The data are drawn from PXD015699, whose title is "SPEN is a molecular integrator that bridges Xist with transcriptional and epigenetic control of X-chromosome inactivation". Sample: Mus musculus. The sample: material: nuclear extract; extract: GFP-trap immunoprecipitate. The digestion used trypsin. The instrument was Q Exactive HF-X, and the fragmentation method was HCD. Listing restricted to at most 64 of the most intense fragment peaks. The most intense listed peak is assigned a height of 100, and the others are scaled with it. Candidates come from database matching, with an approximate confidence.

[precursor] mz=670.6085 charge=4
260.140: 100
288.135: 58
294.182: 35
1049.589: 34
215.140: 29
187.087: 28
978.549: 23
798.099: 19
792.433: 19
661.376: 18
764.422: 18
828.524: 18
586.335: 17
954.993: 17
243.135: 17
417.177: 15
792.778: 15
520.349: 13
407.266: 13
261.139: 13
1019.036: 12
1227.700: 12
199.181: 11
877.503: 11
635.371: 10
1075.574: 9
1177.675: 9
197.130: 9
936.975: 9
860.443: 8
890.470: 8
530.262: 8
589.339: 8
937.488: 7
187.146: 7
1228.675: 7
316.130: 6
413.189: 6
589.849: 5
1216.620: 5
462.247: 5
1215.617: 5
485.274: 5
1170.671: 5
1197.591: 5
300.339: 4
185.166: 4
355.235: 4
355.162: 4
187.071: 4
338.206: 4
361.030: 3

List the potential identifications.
{"TWEILKEDETGSLKATIEDILFK": "99%"}

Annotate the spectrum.
* 187.146 = internal TI-CO
* 197.130 = internal TI-H2O
* 215.140 = internal TI
* 243.135 = internal EI
* 260.140 = a2
* 288.135 = b2
* 294.182 = y2
* 316.130 = internal WE
* 407.266 = y3
* 417.177 = b3
* 520.349 = y4
* 530.262 = b4
* 589.339 = y10++
* 635.371 = y5
* 764.422 = y6
* 798.099 = y21+++
* 877.503 = y7
* 890.470 = y16++
* 954.993 = y17++
* 978.549 = y8
* 1019.036 = y18++
* 1049.589 = y9
* 1075.574 = y19++
* 1177.675 = y10

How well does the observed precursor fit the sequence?
Calculation gives m/z 670.6086, hence an error of -0.2 ppm.

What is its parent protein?
General transcription factor IIH subunit 2 (Gtf2h2, Q9JIB4), residues 18 to 40.